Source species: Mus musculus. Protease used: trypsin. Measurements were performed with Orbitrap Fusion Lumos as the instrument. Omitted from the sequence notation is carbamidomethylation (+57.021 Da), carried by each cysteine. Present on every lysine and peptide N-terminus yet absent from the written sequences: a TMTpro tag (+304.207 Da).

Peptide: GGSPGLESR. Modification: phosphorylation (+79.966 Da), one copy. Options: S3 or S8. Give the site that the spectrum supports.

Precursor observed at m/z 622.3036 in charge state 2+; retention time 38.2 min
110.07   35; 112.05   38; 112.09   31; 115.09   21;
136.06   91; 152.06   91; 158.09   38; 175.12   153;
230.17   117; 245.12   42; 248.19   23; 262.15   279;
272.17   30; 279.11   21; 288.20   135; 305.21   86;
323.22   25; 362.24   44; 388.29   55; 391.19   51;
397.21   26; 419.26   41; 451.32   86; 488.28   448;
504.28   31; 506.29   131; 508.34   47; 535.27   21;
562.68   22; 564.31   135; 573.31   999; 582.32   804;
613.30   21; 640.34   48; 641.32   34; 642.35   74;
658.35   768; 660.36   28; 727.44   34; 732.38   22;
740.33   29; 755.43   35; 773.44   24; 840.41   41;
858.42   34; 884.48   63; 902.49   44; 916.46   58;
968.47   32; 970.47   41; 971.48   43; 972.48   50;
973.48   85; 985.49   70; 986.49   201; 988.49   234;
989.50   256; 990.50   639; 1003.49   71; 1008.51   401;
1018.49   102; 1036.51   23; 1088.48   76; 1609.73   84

With the modification on S3 there is a fit to y2 at 262.15, y3 at 391.19 and y6 at 658.35; with it on S8 there is not. The modification is on S3: GGS(+79.97)PGLESR.

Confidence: 99%
Fragment ions:
175.12	y1
262.15	y2
391.19	y3
504.28	y4
658.35	y6
362.24	b1
419.26	b2
740.33	b5
158.09	y1-NH3
245.12	y2-NH3
640.34	y6-H2O
641.32	y6-NH3
488.28	b3-H3PO4
642.35	b5-H3PO4
755.43	b6-H3PO4
884.48	b7-H3PO4
573.31	parent-H3PO4++
613.30	parent-H2O++
397.21	int. PGLE
112.09	immonium R-NH3
305.21	intact tag